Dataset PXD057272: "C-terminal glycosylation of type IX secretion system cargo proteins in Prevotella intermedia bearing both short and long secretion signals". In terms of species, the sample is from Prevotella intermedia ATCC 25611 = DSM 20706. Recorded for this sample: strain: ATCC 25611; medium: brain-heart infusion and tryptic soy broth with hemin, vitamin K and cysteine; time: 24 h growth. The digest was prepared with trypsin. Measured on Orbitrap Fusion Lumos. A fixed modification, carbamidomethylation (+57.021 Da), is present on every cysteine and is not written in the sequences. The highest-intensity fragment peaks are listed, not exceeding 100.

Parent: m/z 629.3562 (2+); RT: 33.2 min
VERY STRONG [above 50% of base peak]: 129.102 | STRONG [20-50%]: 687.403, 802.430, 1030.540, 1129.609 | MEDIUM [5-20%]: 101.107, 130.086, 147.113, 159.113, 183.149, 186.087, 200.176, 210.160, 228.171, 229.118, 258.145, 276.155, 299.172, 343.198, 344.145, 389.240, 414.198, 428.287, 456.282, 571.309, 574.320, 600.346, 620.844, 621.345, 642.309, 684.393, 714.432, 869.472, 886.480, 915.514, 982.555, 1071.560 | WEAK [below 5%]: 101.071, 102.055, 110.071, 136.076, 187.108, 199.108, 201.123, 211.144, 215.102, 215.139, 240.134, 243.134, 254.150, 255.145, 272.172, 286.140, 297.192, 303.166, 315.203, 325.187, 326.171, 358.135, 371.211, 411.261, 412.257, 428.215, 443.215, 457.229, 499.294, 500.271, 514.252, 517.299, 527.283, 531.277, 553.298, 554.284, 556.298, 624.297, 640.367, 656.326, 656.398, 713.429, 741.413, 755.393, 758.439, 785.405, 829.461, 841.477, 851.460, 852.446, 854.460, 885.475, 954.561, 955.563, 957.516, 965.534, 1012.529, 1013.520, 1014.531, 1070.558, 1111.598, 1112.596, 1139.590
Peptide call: KVDIDLGQIEK
Chance of being right: 99%
Mods: none
Elemental formula: C55H96N14O19
Share of listed intensity explained: 79%
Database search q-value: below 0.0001
From protein: Glutamine--fructose-6-phosphate aminotransferase [isomerizing] (glmS, A0A1P8JKJ2)
Order not fixed by the main ion series: none
Labelled peaks: 129.102 is y1-H2O, 1030.540 is y9, 687.403 is y6, 1129.609 is y10, 802.430 is y7, 147.113 is y1, 574.320 is y5, 258.145 is y2-H2O, 869.472 is b8, 276.155 is y2, 915.514 is y8, 389.240 is y3, 343.198 is b3, 571.309 is b5, 130.086 is y1-NH3, 228.171 is b2, 621.345 is precursor-NH3++ M+1, 620.844 is precursor-NH3++, 344.145 is int(DID), 101.107 is a1, 428.287 is a4, 414.198 is int(DLGQ), 684.393 is b6, 299.172 is int(LGQ), 186.087 is int(GQ), 982.555 is b9, 200.176 is a2, 229.118 is int(DI), 210.160 is b2-H2O, 456.282 is b4, 457.229 is int(DIDL), 211.144 is b2-NH3, 326.171 is b3-NH3, 1112.596 is b10 M+1, 1111.598 is b10, 852.446 is b8-NH3, 325.187 is b3-H2O, 1014.531 is y9-NH3 M+1, 517.299 is y4, 201.123 is int(DI-CO), 1013.520 is y9-NH3, 443.215 is int(VDID), 556.298 is b10++, 102.055 is imm E, 741.413 is b7, 428.215 is int(GQIE), 243.134 is int(IE), 554.284 is b5-NH3, 315.203 is a3, 553.298 is b5-H2O, 412.257 is int(LGQI), 101.071 is imm Q, 785.405 is y7-NH3, 215.139 is int(IE-CO), 656.398 is a6, 955.563 is a9 M+1, 954.561 is a9, 500.271 is y4-NH3, 965.534 is b9-NH3, 851.460 is b8-H2O, 215.102 is int(VD), 371.211 is b7++, 1012.529 is y9-H2O, 841.477 is a8, 286.140 is int(DLG)
Probable co-eluting peptide: SVGGAGDITGGLPR [z=2] - 187.108 is b2, 272.172 is y2, 499.294 is y5, 600.346 is y6, 713.429 is y7, 885.475 is y9, 1070.558 is y12